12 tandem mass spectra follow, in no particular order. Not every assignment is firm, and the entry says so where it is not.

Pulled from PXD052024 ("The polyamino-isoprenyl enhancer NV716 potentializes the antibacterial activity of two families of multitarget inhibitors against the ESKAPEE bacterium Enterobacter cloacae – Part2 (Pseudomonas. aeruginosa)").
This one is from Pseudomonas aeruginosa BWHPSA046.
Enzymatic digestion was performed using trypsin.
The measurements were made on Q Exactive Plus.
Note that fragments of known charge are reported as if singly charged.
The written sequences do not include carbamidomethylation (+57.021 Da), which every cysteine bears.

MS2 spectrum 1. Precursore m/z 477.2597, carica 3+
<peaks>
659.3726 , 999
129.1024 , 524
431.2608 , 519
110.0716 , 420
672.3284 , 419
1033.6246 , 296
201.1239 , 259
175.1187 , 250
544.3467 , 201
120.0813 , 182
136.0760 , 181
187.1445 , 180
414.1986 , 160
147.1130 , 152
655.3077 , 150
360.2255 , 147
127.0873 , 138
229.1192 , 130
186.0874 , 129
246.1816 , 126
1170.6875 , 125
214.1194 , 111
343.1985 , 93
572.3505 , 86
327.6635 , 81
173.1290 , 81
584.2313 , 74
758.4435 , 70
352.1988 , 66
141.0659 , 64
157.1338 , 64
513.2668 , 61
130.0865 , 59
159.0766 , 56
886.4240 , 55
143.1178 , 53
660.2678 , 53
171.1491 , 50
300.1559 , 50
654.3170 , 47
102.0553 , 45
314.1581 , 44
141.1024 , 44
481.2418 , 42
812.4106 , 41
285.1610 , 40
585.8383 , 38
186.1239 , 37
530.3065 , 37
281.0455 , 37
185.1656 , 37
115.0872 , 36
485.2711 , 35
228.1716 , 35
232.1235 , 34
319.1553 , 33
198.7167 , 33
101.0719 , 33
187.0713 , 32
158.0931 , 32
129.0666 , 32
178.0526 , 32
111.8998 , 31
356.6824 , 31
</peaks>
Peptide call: VKADNSGVDLANVK
Certainty: 99%
Intensity explained: 60%
Source protein: Electron transfer flavoprotein subunit beta (etfB, Q9HZP6)
Protein positions: 19-32
Observed mass: 1428.757 Da
Fragment assignments:
y1-H2O 129.1024
y1-NH3 130.0865
b3-H2O^2 141.1024
y1 147.1130
AN-CO internal 158.0931
AD-CO internal 159.0766
AN internal 186.0874
NV-CO internal 186.1239
AD internal 187.0713
DL-CO internal 201.1239
NV internal 214.1194
b2 228.1716
DL internal 229.1192
y2 246.1816
DLA internal 300.1559
b7-H2O^2 327.6635
y3-NH3 343.1985
y3 360.2255
DLAN internal 414.1986
y4 431.2608
y5 544.3467
b7-H2O 654.3170
b7-NH3 655.3077
y6 659.3726
b7 672.3284
y7 758.4435
b9 886.4240

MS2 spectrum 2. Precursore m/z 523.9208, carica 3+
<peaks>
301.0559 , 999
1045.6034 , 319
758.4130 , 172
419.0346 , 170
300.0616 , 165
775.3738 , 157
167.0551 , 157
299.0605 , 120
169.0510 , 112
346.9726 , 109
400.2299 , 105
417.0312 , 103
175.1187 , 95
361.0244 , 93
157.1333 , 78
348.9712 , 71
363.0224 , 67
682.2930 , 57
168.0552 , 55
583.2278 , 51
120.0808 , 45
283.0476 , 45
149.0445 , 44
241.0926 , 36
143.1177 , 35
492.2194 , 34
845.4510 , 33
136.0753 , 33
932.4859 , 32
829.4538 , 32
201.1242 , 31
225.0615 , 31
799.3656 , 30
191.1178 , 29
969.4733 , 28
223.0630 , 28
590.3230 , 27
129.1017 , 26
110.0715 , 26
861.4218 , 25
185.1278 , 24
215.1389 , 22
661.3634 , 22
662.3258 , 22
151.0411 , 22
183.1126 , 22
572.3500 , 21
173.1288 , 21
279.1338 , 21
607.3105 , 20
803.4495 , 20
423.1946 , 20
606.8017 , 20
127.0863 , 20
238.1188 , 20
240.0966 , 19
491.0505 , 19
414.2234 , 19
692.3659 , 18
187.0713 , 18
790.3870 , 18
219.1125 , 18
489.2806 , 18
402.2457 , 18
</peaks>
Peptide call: HDAVCVLPYDPQR
Certainty: 90%
Intensity explained: 12%
Observed mass: 1568.741 Da
Fragment assignments:
imm H 110.0715
imm Y 136.0753
y1 175.1187
y3 400.2299
b4 423.1946
b5 583.2278
b6 682.2930
y6 775.3738

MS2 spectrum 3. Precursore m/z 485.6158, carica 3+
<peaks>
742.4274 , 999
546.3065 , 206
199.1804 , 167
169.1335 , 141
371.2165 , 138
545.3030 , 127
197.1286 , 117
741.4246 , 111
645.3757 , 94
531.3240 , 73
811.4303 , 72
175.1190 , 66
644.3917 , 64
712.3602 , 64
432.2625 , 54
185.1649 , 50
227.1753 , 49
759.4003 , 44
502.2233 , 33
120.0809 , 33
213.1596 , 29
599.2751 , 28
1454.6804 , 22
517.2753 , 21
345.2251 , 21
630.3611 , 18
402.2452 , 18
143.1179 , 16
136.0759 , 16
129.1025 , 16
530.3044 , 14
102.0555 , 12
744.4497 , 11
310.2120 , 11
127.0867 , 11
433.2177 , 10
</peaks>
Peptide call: TREDPIVIVSAVR
Certainty: 90%
Intensity explained: 14%
Observed mass: 1453.826 Da
Fragment assignments:
imm E 102.0555
y1 175.1190
y3 345.2251
y4 432.2625
b4 502.2233
y5 531.3240
b5 599.2751
b6 712.3602
b7 811.4303

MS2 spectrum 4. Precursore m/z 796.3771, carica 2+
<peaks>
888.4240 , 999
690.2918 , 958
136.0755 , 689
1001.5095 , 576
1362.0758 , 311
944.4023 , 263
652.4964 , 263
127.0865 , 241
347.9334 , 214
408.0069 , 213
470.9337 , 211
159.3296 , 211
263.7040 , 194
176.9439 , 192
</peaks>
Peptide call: ADGSM(+15.99)LLVVPEECR
Certainty: 60%
Observed mass: 1590.740 Da
Fragment assignments:
y5 690.2918
y7 888.4240
y8 1001.5095

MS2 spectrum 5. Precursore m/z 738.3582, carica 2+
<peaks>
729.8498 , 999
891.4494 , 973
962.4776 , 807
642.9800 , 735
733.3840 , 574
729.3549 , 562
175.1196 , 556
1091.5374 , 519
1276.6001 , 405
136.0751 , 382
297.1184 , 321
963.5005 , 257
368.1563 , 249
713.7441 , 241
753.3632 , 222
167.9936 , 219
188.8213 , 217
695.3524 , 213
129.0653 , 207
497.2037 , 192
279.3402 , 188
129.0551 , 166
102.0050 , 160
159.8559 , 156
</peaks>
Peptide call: QAGGAEASAAASTEVR
Certainty: 90%
Intensity explained: 67%
Observed mass: 1474.702 Da
Fragment assignments:
AG internal 129.0653
y1 175.1196
b4-NH3 297.1184
b5-NH3 368.1563
b6-NH3 497.2037
parent-H2O^2 729.3549
parent-NH3^2 729.8498
y7 733.3840
y9 891.4494
y10 962.4776
y11 1091.5374
y14 1276.6001

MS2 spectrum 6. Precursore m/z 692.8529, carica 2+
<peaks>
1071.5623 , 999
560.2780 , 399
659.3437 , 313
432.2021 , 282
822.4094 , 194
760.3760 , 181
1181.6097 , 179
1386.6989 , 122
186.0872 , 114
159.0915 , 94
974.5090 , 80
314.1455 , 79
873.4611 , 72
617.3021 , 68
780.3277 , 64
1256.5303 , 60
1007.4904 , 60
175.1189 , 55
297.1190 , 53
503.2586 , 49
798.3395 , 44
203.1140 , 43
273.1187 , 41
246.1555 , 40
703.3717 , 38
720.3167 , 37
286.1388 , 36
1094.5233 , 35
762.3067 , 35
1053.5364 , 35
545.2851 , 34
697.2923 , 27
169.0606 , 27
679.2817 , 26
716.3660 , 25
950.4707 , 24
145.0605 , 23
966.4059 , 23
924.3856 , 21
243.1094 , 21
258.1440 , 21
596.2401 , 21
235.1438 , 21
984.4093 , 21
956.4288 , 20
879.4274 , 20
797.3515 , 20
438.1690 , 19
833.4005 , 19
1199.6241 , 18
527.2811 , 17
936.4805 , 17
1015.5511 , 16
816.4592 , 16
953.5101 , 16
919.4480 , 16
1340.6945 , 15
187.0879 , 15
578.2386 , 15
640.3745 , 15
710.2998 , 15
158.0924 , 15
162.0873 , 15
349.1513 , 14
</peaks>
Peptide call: ANQPTLTNIPCR
Certainty: 99%
Intensity explained: 54%
Source protein: DNA topoisomerase 1 (topA, Q9HZJ5)
Protein positions: 592-603
Observed mass: 1383.691 Da
Fragment assignments:
a2 158.0924
b2-NH3 169.0606
y1 175.1189
b2 186.0872
NQ internal 243.1094
b3-NH3 297.1190
b3 314.1455
y3 432.2021
y9-H2O^2 527.2811
y4 545.2851
y6 760.3760
b8-H2O 822.4094
y7 873.4611
b9-NH3 936.4805
b9 953.5101
y8 974.5090
y9 1071.5623
y10-H2O 1181.6097
y10 1199.6241

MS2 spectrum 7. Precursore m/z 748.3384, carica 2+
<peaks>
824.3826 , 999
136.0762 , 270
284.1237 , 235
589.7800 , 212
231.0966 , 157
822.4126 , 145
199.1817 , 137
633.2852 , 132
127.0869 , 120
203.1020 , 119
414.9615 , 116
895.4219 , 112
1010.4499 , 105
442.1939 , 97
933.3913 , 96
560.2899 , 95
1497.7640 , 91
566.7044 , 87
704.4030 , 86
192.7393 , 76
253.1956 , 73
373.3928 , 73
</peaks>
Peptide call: TESPADAPGVADGTHA
Certainty: 90%
Intensity explained: 57%
Source protein: Ribonuclease P protein component (rnpA, Q9HT05)
Protein positions: 120-135
Observed mass: 1494.662 Da
Fragment assignments:
a2 203.1020
b2 231.0966
PAD internal 284.1237
y13^2 589.7800
y14^2 633.2852
y9 824.3826
y10 895.4219
y11 1010.4499

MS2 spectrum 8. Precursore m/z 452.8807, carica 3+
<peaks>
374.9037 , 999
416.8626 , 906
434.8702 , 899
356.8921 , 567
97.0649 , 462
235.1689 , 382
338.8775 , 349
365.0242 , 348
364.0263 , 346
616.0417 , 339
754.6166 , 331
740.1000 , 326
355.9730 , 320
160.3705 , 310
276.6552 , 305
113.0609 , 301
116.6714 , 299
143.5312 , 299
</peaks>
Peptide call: HLDEM(+15.99)YTYIR
Certainty: 60%
Observed mass: 1355.620 Da
Fragment assignments:
y4^2 276.6552

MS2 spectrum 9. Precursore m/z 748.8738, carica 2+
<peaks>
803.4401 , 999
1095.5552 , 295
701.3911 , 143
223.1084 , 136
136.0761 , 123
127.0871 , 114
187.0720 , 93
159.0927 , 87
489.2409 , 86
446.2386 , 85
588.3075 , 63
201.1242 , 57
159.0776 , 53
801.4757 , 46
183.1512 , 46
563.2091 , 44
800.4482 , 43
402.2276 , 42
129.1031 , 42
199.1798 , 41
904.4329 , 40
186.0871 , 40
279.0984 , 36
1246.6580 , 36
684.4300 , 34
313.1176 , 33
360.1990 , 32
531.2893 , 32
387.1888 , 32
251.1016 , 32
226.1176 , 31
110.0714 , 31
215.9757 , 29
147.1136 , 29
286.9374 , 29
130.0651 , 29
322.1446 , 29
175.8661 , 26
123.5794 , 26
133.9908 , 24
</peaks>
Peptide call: SYDNTIPLFSPSR
Certainty: 90%
Intensity explained: 48%
Source protein: Tryptophan--tRNA ligase (trpS, Q9HVX6)
Protein positions: 208-220
Observed mass: 1495.733 Da
Fragment assignments:
imm Y 136.0761
a2 223.1084
b2 251.1016
YD internal 279.0984
y7^2 402.2276
y4 446.2386
b5-H2O 563.2091
y7 803.4401
b8 904.4329
y11 1246.6580

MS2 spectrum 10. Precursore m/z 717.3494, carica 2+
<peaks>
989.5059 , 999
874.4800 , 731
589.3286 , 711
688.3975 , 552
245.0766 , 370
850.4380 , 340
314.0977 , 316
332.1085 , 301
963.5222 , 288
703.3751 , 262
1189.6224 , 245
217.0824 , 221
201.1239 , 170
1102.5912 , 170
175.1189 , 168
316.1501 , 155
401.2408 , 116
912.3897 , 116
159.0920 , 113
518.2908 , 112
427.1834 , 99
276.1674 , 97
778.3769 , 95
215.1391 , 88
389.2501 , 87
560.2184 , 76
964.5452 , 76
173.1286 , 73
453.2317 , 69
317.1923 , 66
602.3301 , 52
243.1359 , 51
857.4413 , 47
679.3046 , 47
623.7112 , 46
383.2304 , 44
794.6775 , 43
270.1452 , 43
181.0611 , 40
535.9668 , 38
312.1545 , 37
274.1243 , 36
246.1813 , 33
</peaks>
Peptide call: DESLDWVAEITR
Certainty: 99%
Intensity explained: 76%
Observed mass: 1432.684 Da
Fragment assignments:
imm W 159.0920
SL-CO internal 173.1286
y1 175.1189
SL internal 201.1239
IT internal 215.1391
a2 217.0824
EI internal 243.1359
b2 245.0766
y2 276.1674
b3-H2O 314.0977
SLD internal 316.1501
b3 332.1085
y3 389.2501
b4-H2O 427.1834
y4 518.2908
b5 560.2184
y5 589.3286
y6 688.3975
y7-NH3 857.4413
y7 874.4800
y8 989.5059
y9 1102.5912
y10 1189.6224

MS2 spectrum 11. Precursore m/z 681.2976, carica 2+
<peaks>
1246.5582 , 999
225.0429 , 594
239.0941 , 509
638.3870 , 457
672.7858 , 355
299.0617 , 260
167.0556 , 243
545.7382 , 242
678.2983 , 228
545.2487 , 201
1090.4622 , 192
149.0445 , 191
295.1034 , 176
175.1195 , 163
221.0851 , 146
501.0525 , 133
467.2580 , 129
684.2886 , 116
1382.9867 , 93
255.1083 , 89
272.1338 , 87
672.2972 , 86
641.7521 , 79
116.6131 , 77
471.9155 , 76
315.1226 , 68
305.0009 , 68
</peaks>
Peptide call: DRPEADCGTANR
Certainty: 90%
Intensity explained: 42%
Observed mass: 1360.581 Da
Fragment assignments:
y1 175.1195
b2-NH3 255.1083
b2 272.1338
y10^2 545.7382
parent-H2O^2 672.2972
parent-NH3^2 672.7858
y6 678.2983
b6 684.2886
y10 1090.4622
y11 1246.5582

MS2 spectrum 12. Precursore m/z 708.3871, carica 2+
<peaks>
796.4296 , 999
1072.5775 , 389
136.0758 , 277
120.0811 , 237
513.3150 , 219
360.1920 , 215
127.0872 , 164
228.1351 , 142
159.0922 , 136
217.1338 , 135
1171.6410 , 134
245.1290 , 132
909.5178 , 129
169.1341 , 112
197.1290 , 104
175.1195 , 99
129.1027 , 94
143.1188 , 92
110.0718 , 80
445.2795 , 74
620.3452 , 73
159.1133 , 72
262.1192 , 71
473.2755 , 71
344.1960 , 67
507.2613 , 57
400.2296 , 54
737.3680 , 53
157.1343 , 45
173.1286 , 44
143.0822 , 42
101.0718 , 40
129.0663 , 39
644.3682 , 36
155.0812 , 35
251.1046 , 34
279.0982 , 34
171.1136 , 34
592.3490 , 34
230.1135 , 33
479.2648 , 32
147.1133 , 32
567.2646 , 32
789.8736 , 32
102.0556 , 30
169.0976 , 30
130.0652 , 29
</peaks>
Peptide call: FPVYLPADLPQR
Certainty: 99%
Intensity explained: 71%
Source protein: Ribosomal protein L11 methyltransferase (prmA, Q9HUW3)
Protein positions: 210-221
Observed mass: 1414.760 Da
Fragment assignments:
imm Q 101.0718
imm F 120.0811
imm Y 136.0758
PA internal 169.0976
PV-CO internal 169.1341
y1 175.1195
PV internal 197.1290
a2 217.1338
b2 245.1290
b3 344.1960
PVY internal 360.1920
y3 400.2296
PVYL internal 473.2755
a4 479.2648
b4 507.2613
y4 513.3150
a5 592.3490
b5 620.3452
y7 796.4296
y8 909.5178
y9 1072.5775
y10 1171.6410